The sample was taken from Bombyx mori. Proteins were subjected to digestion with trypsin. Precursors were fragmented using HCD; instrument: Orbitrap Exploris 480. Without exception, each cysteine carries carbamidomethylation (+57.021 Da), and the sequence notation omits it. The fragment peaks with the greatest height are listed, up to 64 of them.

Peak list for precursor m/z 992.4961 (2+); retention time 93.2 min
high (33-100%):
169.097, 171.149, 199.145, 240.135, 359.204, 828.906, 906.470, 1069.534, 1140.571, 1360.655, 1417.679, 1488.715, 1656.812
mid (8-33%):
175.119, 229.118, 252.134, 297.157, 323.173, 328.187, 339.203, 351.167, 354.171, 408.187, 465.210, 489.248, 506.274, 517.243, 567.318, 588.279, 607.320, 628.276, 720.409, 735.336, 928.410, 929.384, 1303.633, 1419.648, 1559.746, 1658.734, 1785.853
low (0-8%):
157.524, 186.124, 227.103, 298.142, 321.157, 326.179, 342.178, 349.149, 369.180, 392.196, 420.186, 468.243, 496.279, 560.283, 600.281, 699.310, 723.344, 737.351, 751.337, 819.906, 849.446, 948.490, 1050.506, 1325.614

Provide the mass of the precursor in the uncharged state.
Using (m/z − 1.00728) × 2, the mass is 1982.978 Da.

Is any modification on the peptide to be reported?
None to report.

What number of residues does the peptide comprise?
Length: 19 residues.

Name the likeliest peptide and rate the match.
VVEPAAGGYAYGELTFPSR
Confidence: 0.99

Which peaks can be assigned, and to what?
169.10 → internal-PA
171.15 → a2
175.12 → y1
199.15 → b2
227.10 → internal-EP
229.12 → internal-VE
240.14 → internal-PAA
297.16 → internal-PAAG
298.14 → internal-EPA
328.19 → b3
342.18 → y3-17
349.15 → internal-AGGY
359.20 → y3
369.18 → internal-EPAA
489.25 → y4-17
496.28 → b5
506.27 → y4
517.24 → internal-PAAGGY
567.32 → b6
607.32 → y5
720.41 → y6
819.91 → y16-18(2+)
828.91 → y16(2+)
849.45 → y7
906.47 → y8
1069.53 → y9
1140.57 → y10
1303.63 → y11
1360.66 → y12
1417.68 → y13
1488.72 → y14
1559.75 → y15
1656.81 → y16
1785.85 → y17

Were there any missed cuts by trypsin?
No.

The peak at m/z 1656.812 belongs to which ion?
That peak, m/z 1656.812, is y16: the last 16 residues (PAAGGYAYGELTFPSR), charge 1+.

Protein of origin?
Poxin (H9JU86), residues 181 to 199 (shared; other genes: 3).